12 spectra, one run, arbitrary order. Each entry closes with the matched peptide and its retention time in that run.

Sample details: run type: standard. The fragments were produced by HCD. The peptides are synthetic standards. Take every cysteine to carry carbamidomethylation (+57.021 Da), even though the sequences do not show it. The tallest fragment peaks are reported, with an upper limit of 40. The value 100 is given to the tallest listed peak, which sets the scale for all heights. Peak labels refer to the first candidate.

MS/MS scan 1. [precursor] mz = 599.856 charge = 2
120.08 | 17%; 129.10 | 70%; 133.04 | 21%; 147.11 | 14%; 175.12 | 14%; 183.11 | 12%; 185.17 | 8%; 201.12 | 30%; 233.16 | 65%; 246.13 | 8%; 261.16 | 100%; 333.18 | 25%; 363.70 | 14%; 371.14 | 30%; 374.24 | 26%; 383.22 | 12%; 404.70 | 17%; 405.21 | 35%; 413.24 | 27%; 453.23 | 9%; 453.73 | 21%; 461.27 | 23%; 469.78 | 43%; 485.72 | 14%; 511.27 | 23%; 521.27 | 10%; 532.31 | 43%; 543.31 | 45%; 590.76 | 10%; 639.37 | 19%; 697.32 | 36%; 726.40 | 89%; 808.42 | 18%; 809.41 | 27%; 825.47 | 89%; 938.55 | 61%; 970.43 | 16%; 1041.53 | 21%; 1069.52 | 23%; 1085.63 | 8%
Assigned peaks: 261.16 b2+, 726.40 y6+, 825.47 y7+, 233.16 a2+, 938.55 y8+, 543.31 y9++, 469.78 y8++, 413.24 y7++, 374.24 b3+, 511.27 y4+, 639.37 y5+, 120.08 imm(F), 175.12 y1+, 363.70 y6++, 383.22 y3+, 1085.63 y9+
Peptide call: IFIVSKQHAR (very strong)
Elution time: 19.1 minutes

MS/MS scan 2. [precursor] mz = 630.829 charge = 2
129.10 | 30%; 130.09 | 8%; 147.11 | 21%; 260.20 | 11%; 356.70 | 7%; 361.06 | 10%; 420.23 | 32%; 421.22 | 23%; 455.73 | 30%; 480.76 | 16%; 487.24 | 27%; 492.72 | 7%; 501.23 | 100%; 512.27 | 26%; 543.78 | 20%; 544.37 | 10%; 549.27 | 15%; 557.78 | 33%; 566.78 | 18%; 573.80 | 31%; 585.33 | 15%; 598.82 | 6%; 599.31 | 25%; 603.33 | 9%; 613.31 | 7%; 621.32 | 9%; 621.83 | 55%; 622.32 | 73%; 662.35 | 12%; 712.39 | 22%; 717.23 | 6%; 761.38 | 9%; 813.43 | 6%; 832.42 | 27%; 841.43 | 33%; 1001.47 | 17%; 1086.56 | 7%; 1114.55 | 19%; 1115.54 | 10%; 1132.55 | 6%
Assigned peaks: 501.23 b8++, 622.32 precursor-NH3++, 621.83 precursor-H2O++, 841.43 b7+, 557.78 b9++, 420.23 y3+, 129.10 y1-H2O+, 599.31 b5+, 421.22 b7++, 712.39 b6+, 147.11 y1+, 543.78 y9-H2O++, 1114.55 b9+, 1001.47 b8+, 549.27 y4+, 662.35 y5+, 260.20 y2+, 130.09 y1-NH3+, 1086.56 a9+, 356.70 b6++, 492.72 b8-NH3++, 813.43 a7+
Peptide call: RASFHLECLK (very strong)
Elution time: 26.5 minutes

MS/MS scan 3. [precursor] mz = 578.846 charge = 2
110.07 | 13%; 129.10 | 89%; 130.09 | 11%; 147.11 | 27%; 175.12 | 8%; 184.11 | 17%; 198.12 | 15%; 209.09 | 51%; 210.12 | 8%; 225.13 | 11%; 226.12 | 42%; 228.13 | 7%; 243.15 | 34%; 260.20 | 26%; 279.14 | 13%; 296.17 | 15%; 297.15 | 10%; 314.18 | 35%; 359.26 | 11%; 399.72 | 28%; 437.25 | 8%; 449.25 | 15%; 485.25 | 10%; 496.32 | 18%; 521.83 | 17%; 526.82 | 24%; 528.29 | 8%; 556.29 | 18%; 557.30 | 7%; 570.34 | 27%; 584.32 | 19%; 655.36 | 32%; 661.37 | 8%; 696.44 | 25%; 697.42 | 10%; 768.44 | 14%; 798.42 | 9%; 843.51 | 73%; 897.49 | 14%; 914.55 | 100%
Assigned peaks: 914.55 y8+, 129.10 y1-H2O+, 843.51 y7+, 226.12 b2-NH3+, 314.18 b3+, 243.15 b2+, 399.72 b7++, 570.34 precursor-NH3++, 147.11 y1+, 260.20 y2+, 696.44 y6+, 496.32 y4+, 521.83 y9++, 296.17 b3-H2O+, 449.25 b8++, 897.49 b8+, 110.07 imm(H), 130.09 y1-NH3+, 359.26 y3+, 225.13 b2-H2O+, 485.25 int FSLH, 297.15 b3-NH3+, 798.42 b7+, 661.37 b6+, 437.25 int SLHV
Peptide call: NKAFSLHVLK (very strong)
Elution time: 28.3 minutes

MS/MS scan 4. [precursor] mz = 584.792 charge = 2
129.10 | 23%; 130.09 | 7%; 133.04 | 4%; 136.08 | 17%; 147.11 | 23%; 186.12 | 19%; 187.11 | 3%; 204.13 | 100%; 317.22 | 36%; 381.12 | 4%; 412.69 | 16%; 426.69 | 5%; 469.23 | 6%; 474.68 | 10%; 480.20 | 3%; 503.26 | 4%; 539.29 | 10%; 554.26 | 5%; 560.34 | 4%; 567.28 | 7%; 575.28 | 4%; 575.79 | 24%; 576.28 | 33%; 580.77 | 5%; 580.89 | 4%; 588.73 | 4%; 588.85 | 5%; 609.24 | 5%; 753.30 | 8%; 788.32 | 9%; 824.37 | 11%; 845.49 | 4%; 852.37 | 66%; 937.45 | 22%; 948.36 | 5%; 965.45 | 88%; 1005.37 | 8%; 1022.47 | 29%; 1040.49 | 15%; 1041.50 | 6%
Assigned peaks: 204.13 y2+, 965.45 b8+, 852.37 b7+, 317.22 y3+, 576.28 precursor-NH3++, 1022.47 b9+, 575.79 precursor-H2O++, 147.11 y1+, 129.10 y1-H2O+, 937.45 a8+, 186.12 y2-H2O+, 136.08 imm(Y), 824.37 a7+, 753.30 b6+, 130.09 y1-NH3+, 609.24 b4+, 426.69 b7++, 560.34 y6+, 503.26 y9++, 845.49 y8+, 133.04 imm(C(cam)), 480.20 b3+, 187.11 y2-NH3+
Peptide call: YCREGSVIGK (very strong)
Elution time: 16.2 minutes

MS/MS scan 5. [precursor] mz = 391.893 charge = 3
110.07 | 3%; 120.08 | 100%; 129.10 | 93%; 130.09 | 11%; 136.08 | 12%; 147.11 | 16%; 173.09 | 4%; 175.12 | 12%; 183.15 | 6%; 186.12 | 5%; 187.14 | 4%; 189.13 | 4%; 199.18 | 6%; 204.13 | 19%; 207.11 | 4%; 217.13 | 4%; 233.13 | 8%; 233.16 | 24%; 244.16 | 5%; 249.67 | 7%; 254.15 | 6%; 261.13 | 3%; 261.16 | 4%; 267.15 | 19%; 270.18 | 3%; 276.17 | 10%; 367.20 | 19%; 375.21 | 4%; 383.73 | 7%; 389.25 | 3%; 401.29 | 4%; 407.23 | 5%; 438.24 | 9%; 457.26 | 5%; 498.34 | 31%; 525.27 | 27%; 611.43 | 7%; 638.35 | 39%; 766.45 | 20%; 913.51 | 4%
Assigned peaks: 120.08 imm(F), 129.10 y1-H2O+, 638.35 y6+, 525.27 y5+, 233.16 a2+, 766.45 y7+, 204.13 y2+, 367.20 y3+, 147.11 y1+, 136.08 imm(Y), 130.09 y1-NH3+, 276.17 int FK, 438.24 y4+, 383.73 y7++, 186.12 y2-H2O+, 457.26 y8++, 375.21 y7-NH3++, 261.16 b2+, 913.51 y8+, 389.25 int FKL
Peptide call: LFFKLSAYGK (very strong)
Elution time: 40.9 minutes

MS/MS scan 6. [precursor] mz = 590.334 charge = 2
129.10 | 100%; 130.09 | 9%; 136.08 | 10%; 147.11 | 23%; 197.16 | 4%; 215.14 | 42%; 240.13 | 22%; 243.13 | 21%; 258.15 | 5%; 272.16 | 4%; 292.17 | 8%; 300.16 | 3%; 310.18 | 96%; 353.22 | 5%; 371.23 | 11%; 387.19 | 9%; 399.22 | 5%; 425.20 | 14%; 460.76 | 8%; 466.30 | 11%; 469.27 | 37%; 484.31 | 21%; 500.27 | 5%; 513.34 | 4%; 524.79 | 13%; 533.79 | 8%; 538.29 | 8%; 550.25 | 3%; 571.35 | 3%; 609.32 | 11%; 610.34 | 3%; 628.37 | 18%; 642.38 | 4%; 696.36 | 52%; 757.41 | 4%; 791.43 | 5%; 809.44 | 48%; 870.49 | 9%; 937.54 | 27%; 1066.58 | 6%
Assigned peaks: 129.10 y1-H2O+, 310.18 y2+, 696.36 y6+, 809.44 y7+, 215.14 a2+, 469.27 y8++, 937.54 y8+, 147.11 y1+, 240.13 int EK-H2O, 484.31 b4+, 243.13 b2+, 425.20 y3+, 524.79 y9-H2O++, 609.32 y5+, 371.23 b3+, 466.30 b4-H2O+, 136.08 imm(Y), 870.49 b8+, 130.09 y1-NH3+, 387.19 int SALD, 538.29 y4+, 292.17 y2-H2O+, 533.79 y9++, 460.76 y8-NH3++, 1066.58 y9+, 791.43 y7-H2O+, 353.22 b3-H2O+, 258.15 int EK, 642.38 b6+, 272.16 int LSA, 571.35 b5+, 300.16 int ALD
Peptide call: LEKLSALDYK (very strong)
Elution time: 29.4 minutes

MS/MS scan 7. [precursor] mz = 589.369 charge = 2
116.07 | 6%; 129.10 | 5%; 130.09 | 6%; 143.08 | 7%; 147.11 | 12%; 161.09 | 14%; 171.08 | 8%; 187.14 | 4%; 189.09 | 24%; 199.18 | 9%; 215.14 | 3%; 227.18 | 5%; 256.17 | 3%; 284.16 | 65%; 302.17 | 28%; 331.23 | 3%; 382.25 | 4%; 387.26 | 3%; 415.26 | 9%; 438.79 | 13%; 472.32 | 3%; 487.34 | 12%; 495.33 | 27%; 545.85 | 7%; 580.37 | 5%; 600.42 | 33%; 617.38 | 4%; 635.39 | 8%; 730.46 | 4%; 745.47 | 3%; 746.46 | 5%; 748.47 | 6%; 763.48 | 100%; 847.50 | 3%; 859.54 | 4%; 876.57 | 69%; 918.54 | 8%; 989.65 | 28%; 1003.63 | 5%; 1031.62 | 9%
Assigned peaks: 763.48 y6+, 876.57 y7+, 284.16 b3-H2O+, 600.42 y5+, 302.17 b3+, 989.65 y8+, 495.33 y8++, 189.09 b2+, 161.09 a2+, 438.79 y7++, 147.11 y1+, 487.34 y4+, 199.18 int LL-CO, 415.26 b4+, 1031.62 b9+, 171.08 b2-H2O+, 918.54 b8+, 545.85 y9++, 130.09 y1-NH3+, 746.46 y6-NH3+, 227.18 int LL, 580.37 precursor-H2O++, 1003.63 a9+, 129.10 y1-H2O+, 187.14 int TL-CO, 382.25 y6++, 859.54 y7-NH3+, 847.50 b7+, 387.26 a4+, 215.14 int TL, 331.23 y3+
Peptide call: STLLYIRALK (very strong)
Elution time: 37.8 minutes

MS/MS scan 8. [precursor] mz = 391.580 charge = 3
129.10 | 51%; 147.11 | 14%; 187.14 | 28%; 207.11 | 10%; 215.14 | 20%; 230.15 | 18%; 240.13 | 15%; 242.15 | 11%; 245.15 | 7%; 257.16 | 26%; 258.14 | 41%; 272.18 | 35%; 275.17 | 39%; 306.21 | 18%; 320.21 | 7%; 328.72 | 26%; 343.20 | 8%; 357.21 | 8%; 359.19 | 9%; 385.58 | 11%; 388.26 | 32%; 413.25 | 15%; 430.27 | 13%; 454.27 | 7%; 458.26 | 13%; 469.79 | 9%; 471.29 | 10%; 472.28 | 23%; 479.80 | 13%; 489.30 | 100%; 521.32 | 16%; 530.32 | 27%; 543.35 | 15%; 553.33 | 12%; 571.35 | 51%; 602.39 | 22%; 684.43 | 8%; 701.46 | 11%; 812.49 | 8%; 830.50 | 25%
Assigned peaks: 489.30 y4+, 129.10 y1-H2O+, 571.35 b5+, 258.14 y2-NH3+, 275.17 y2+, 388.26 y3+, 187.14 a2+, 530.32 y9++, 257.16 y2-H2O+, 830.50 y7+, 472.28 b4+, 602.39 y5+, 215.14 b2+, 230.15 int TK, 521.32 y9-H2O++, 543.35 a5+, 147.11 y1+, 458.26 int TKEV, 479.80 y8++, 553.33 b5-H2O+, 242.15 int IQ, 701.46 y6+, 385.58 precursor-H2O+++, 471.29 y4-H2O+, 359.19 int TKE, 812.49 y7-H2O+, 684.43 b6+, 357.21 int KEV, 343.20 int TIQ, 454.27 b4-H2O+, 245.15 y4++
Peptide call: LTKEVLTIQK (very strong)
Elution time: 25.7 minutes

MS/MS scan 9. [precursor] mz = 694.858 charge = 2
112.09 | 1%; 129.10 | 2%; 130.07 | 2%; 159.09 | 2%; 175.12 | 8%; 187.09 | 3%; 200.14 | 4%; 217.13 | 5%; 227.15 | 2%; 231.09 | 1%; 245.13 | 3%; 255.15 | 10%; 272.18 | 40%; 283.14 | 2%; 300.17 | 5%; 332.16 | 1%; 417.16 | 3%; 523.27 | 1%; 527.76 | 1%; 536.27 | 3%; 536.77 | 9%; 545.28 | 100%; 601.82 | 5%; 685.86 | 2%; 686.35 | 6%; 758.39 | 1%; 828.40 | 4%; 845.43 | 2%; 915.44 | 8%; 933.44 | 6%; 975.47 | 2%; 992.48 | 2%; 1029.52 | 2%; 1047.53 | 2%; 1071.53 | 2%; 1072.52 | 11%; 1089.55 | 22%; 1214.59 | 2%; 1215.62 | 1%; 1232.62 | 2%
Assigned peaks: 545.28 y8++, 272.18 a2+, 1089.55 y8+, 1072.52 y8-NH3+, 536.77 y8-NH3++, 175.12 y1+, 686.35 precursor-NH3++, 601.82 y9++, 217.13 int PF-CO, 300.17 b2+, 828.40 y6-NH3+, 536.27 y8-H2O++, 245.13 int PF, 159.09 imm(W), 1071.53 y8-H2O+, 975.47 y7-NH3+, 845.43 y6+, 685.86 precursor-H2O++, 1214.59 b9+, 332.16 int PFS, 758.39 y5+, 112.09 imm(R-NH3)
Peptide call: WIPFSYTYRR (very strong)
Elution time: 39.3 minutes

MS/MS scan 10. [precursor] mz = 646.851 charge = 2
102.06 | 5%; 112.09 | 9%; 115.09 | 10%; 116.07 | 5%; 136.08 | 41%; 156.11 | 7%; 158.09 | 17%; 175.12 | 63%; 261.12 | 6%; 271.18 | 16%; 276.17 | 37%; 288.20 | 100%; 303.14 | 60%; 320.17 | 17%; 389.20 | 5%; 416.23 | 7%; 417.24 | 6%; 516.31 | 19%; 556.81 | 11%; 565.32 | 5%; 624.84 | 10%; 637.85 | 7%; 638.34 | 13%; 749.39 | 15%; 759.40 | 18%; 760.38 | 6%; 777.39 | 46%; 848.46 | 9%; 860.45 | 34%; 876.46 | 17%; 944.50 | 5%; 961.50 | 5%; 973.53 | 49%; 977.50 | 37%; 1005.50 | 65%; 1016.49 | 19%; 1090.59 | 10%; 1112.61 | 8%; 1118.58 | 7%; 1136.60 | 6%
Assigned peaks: 288.20 y2+, 1005.50 b8+, 175.12 y1+, 303.14 b2-NH3+, 973.53 y8+, 777.39 b6+, 136.08 imm(Y), 977.50 a8+, 860.45 y7+, 516.31 y4+, 759.40 y6+, 320.17 b2+, 158.09 y1-NH3+, 876.46 b7+, 271.18 y2-NH3+, 749.39 a6+, 638.34 precursor-NH3++, 556.81 y9-NH3++, 1090.59 a9+, 112.09 imm(R-NH3), 848.46 a7+, 1112.61 y9-NH3+, 1118.58 b9+, 416.23 b3-NH3+, 637.85 precursor-H2O++, 417.24 y3+, 102.06 imm(E), 565.32 y9++, 389.20 b6++
Peptide call: YRLTNEVELR (very strong)
Elution time: 29.3 minutes

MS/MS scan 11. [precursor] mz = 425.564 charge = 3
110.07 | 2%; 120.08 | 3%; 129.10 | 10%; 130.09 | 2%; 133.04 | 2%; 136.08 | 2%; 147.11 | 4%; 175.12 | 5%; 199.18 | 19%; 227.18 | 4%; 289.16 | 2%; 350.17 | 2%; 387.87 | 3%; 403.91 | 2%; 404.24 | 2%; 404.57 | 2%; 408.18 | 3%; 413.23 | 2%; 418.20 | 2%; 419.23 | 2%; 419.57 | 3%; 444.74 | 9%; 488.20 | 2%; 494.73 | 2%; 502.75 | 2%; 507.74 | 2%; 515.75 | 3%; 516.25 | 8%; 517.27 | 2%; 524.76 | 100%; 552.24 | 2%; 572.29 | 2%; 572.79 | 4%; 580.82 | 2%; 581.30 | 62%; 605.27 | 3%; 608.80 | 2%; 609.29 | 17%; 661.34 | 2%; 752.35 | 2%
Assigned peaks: 524.76 y8++, 581.30 y9++, 199.18 a2+, 444.74 y7++, 516.25 y8-NH3++, 175.12 y1+, 227.18 b2+, 572.79 y9-NH3++, 120.08 imm(F), 515.75 y8-H2O++, 387.87 y9+++, 413.23 y3+, 350.17 y8+++, 110.07 imm(H), 661.34 y5+, 572.29 y9-H2O++, 133.04 imm(C(cam))
Peptide call: LLCARTFHTR (very strong)
Elution time: 20.6 minutes

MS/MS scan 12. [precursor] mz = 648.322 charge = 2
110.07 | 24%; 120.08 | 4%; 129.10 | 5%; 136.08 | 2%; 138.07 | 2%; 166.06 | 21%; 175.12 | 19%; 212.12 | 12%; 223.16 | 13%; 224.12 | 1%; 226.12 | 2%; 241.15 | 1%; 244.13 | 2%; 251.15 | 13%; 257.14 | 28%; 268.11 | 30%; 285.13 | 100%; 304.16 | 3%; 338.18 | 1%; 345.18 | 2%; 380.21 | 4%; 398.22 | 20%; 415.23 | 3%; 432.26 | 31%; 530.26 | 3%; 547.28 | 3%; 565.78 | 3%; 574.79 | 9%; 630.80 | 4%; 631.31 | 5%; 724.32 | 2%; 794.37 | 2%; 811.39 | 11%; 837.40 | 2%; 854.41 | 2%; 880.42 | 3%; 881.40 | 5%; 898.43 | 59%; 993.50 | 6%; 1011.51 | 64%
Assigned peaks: 285.13 b2+, 1011.51 y8+, 898.43 y7+, 432.26 y3+, 257.14 a2+, 110.07 imm(H), 398.22 b3+, 175.12 y1+, 223.16 int HL-CO, 251.15 int HL, 811.39 y6+, 574.79 y9++, 993.50 y8-H2O+, 881.40 y7-NH3+, 631.31 y5-NH3+, 120.08 imm(F), 380.21 b3-H2O+, 415.23 y3-NH3+, 880.42 y7-H2O+, 547.28 y4+, 530.26 y4-NH3+, 304.16 y2+, 565.78 y9-H2O++, 244.13 int DK, 136.08 imm(Y), 794.37 y6-NH3+, 345.18 int TDK, 338.18 int HLS
Peptide call: FHLSYTDKER (very strong)
Elution time: 22.7 minutes